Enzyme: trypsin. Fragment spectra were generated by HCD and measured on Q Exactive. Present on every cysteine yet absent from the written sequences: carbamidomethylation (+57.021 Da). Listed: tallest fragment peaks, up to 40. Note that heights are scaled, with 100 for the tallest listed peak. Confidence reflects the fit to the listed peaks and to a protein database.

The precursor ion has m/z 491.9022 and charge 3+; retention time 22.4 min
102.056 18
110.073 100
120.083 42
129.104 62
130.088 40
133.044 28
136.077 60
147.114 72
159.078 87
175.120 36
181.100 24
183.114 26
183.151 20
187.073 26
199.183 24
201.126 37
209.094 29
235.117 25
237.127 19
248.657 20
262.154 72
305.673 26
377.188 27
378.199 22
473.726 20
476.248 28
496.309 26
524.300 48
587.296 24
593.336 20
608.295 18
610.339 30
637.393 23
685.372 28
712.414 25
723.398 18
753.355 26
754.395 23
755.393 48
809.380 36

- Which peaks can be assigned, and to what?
  175.120 (y1), 262.154 (y2), 476.248 (y4), 809.380 (y7), 473.726 (y8++), 587.296 (y10++), 187.073 (b2), 159.078 (a2), 102.056 (Imm-E), 110.073 (Imm-H), 120.083 (Imm-F)

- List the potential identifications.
  DANNLHGFEVDSR
Certainty: very strong